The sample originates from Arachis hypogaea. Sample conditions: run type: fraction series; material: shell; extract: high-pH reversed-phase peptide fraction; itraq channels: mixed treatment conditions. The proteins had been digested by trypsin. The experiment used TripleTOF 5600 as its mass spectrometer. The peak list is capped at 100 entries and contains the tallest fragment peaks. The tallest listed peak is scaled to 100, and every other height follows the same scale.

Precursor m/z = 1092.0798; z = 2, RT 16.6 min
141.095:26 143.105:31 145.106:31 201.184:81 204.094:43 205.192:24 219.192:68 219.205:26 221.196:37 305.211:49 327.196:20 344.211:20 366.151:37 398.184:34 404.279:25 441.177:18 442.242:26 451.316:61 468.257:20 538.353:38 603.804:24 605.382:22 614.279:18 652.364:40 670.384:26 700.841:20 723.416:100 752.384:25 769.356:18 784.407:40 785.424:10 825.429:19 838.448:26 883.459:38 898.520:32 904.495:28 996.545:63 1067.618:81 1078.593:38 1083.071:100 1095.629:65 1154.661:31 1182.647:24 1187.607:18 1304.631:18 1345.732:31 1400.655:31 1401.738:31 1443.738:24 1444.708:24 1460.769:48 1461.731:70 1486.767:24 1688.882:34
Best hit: RNGQTLNVLVSYDANSK[+304.2054] (very strong)
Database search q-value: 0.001
Measured neutral mass: 2182.145 Da
Fragment ions: y4+ (723.416) | prec-H2O++ (1083.071) | b10+ (1095.629) | b9+ (996.545) | y1+ (451.316) | whole tag (305.211) | b13+ (1460.769) | b7+ (784.407) | b6-H2O+ (652.364) | y2+ (538.353) | b10-NH3+ (1078.593) | b8+ (883.459) | a11+ (1154.661) | b12+ (1345.732) | b8++ (442.242) | y5+ (838.448) | b11+ (1182.647) | b13-NH3+ (1443.738) | y8+ (1187.607)